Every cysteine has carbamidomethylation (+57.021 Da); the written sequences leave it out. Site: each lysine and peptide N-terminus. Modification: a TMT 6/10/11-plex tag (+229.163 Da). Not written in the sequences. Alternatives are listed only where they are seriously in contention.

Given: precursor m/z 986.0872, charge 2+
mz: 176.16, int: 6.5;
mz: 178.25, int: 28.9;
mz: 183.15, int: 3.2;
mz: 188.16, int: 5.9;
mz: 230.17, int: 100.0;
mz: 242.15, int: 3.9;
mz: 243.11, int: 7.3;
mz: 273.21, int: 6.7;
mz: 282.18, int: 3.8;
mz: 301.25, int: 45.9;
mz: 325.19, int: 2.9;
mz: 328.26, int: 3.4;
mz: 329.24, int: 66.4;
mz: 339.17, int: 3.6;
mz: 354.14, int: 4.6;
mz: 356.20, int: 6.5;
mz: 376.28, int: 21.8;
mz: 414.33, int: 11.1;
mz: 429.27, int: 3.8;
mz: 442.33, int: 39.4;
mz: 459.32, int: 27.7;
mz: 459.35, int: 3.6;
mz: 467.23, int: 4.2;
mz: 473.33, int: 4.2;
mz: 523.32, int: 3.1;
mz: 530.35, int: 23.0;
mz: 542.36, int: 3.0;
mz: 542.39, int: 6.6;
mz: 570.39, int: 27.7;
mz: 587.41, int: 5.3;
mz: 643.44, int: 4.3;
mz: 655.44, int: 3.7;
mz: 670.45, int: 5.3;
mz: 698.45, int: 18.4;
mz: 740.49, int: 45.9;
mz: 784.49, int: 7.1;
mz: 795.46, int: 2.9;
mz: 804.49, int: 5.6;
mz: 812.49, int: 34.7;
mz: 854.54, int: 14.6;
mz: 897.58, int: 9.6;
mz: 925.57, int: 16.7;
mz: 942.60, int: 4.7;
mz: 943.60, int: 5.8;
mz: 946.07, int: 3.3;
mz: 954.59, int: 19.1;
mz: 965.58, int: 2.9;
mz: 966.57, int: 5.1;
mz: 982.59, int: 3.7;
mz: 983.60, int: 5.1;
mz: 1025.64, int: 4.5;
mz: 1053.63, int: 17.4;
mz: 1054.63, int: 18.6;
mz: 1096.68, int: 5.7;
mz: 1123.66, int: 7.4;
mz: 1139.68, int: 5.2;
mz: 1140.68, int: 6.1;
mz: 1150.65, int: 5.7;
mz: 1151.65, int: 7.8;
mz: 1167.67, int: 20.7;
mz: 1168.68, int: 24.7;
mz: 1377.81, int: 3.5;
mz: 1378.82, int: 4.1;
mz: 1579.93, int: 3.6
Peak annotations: y1 at 376.28, y2 at 523.32, y5 at 804.49, b1 at 329.24, b2 at 442.33, b3 at 570.39, b4 at 698.45, b5 at 812.49, b6 at 925.57, b7 at 1053.63, b8 at 1167.67, b10 at 1377.81, y2-CH4SO at 459.32, y3-CH4SO at 530.35, y4-CH4SO at 643.44, y5-CH4SO at 740.49, y6-CH4SO at 854.54, y7-CH4SO at 982.59, b5-NH3 at 795.46, b8-NH3 at 1150.65, a1 at 301.25, a2 at 414.33, a3 at 542.39, a4 at 670.45, a5 at 784.49, a6 at 897.58, a7 at 1025.64, a8 at 1139.68, internal IQ at 242.15, internal QN at 243.11, internal PLA at 282.18, internal NPL at 325.19, internal QNL at 356.20, tag ion at 230.17, b7 iso1 at 1054.63, a8 iso1 at 1140.68, b8-NH3 iso1 at 1151.65, b8 iso1 at 1168.68, b10 iso1 at 1378.82
Ranked matches:
* VIQQNLQNPLAM(+15.99)K 99%
Mods: oxidation on M12
Chemical formula: C81[13C]8H153N21[15N]2O24S
Calculated monoisotopic mass: 1970.1389 Da
Intensity explained: 82%
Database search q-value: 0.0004
Protein: Chaperone protein ClpB (clpB, B8FXB9)
Residues: 824-836
Taxon: Desulfitobacterium hafniense

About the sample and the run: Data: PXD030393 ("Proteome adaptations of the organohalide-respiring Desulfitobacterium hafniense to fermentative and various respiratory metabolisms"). Sample organism: Desulfitobacterium hafniense DCB-2. Conditions of this sample: strain: DCB-2; material: cells; extract: OFF-Gel peptide fraction; fraction: 12. The protease used was trypsin. Peptides were fragmented with HCD and the spectra were recorded on Orbitrap Fusion Lumos.